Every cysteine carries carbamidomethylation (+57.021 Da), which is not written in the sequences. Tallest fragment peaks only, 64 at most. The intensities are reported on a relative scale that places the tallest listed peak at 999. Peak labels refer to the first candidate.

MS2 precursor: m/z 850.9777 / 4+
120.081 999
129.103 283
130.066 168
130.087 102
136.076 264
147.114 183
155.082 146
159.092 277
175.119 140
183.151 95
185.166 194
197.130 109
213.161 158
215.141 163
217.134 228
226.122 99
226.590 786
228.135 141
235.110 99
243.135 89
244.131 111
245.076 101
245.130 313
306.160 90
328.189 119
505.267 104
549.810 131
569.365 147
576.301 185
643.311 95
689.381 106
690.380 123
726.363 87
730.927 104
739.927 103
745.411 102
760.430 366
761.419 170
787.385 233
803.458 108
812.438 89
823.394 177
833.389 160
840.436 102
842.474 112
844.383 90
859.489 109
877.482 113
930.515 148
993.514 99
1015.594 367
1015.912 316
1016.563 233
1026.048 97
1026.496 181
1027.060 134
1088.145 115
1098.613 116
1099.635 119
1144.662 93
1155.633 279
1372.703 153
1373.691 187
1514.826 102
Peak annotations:
147.114,y1+
505.267,y5+
576.301,y6+
689.381,y7+
760.430,y8+
930.515,y10+
1098.613,y12+
549.810,y12++
1155.633,y13+
1372.703,y15+
842.474,y18++
213.161,b2+
328.189,b3+
569.365,b5+
859.489,b17++
129.103,y1-H2O+
130.087,y1-NH3+
244.131,y5-H2O++
185.166,a2+
Interpretation: LVDKLPPISIGDGALDLVVIGCGPAGLALAAESAK
Match probability: 0.90
Lower-ranked matches: none close
Elemental formula: C152H258N38O47S
Calculated monoisotopic mass: 3399.8687 Da
Explained intensity: 27%
Bonds covered: 13 of 34
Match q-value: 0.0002
Measured neutral mass: 3399.882 Da

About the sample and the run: Material from Arabidopsis thaliana was analysed. The sample: strain: Col-0; genotype: wild type; treatment: 15N metabolic labelling. Digestion of the proteins employed trypsin. Setup: Orbitrap Exploris 240, HCD.